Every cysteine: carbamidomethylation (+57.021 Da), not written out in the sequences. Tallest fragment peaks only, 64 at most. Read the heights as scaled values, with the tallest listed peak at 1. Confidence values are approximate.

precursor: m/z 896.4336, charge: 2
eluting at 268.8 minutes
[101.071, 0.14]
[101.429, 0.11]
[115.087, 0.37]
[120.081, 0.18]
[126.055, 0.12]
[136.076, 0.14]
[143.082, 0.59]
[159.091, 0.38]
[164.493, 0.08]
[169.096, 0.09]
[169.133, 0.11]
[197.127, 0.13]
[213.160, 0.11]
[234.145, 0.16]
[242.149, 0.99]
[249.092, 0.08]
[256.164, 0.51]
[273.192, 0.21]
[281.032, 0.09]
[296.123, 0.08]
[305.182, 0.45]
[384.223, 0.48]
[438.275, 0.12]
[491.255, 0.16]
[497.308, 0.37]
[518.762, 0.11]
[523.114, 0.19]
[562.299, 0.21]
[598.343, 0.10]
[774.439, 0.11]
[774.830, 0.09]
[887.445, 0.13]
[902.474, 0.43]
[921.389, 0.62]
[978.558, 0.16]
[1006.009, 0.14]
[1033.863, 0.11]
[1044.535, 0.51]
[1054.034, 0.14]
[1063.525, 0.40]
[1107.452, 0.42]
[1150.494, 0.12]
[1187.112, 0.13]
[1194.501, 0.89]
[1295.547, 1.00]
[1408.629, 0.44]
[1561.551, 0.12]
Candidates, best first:
1) [Carbamyl]-VLQLTSWDEDAWASK | almost certain
Modified residues: carbamylation on the N-terminus
Molecular formula: C80H118N20O27
Theoretical neutral mass: 1790.8475 Da
Precursor mass error: +2.9 ppm
Intensity explained: 64%
Protein match: Vinculin (VCL, P18206)
Location: 247-261
Species: Homo sapiens
Peak labels: 234.145 -> y2 +SK; 305.182 -> y3 +A; 491.255 -> y4 +W; 562.299 -> y5 +A; 921.389 -> y8 +DED; 1107.452 -> y9 +W; 1194.501 -> y10 +S; 1295.547 -> y11 +T; 1408.629 -> y12 +L; 143.082 -> b1 +[Carbamyl]-V; 256.164 -> b2 +L; 384.223 -> b3 +Q; 497.308 -> b4 +L; 115.087 -> a1; 242.149 -> LQ internal; 101.071 -> immonium Q; 159.091 -> immonium W

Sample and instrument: Taxonomy: Homo sapiens. The sample was digested using trypsin. Tandem mass spectra were obtained by HCD.